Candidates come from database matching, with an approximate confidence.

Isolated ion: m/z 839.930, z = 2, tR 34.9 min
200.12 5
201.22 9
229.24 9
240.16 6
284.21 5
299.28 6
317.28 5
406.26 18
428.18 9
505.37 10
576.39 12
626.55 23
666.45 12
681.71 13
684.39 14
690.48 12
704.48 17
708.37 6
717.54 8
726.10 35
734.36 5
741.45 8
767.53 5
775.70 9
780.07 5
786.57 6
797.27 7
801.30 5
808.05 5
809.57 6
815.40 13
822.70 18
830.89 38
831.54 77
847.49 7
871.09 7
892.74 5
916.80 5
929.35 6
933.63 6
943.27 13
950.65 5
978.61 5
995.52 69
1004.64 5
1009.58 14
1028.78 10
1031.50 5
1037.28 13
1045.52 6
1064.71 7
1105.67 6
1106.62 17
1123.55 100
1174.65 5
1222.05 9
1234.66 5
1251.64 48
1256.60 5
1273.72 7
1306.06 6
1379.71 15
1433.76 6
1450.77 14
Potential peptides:
1. EVAQKQYQQAVSSGR (99%)
Chemical formula: C70H115N23O25; Monoisotopic mass: 1677.8434 Da; Share of listed intensity explained: 63%; Bonds covered: 11 of 14; Source protein: Inter-alpha-trypsin inhibitor heavy chain H3 (LOC110080622, A0ABM5FCM8); Position in protein: 109-123; Species: Pogona vitticeps; Measured neutral mass: 1677.845 Da; Residues the ladder does not order: S12-R15
Peaks accounted for:
- 201.22: a2
- 229.24: b2
- 406.26: y4
- 428.18: b4
- 505.37: y5
- 576.39: y6
- 626.55: y11^2+
- 666.45: b6-H2O
- 684.39: b6
- 690.48: y12^2+
- 704.48: y7
- 726.10: y13^2+
- 775.70: y14^2+
- 815.40: y8-NH3
- 830.89: p-H2O^2+
- 847.49: b7
- 978.61: y9-NH3
- 995.52: y9
- 1105.67: y10-H2O
- 1106.62: y10-NH3
- 1123.55: y10
- 1174.65: b10
- 1234.66: y11-NH3
- 1251.64: y11
- 1256.60: b11-NH3
- 1273.72: b11
- 1379.71: y12
- 1433.76: y13-NH3
- 1450.77: y13

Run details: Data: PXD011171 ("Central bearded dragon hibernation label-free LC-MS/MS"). organism=Pogona vitticeps. Protease: trypsin. Mass spectrometer: Orbitrap Fusion Lumos. Fragment masses are of low resolution, good to about 0.5 m/z.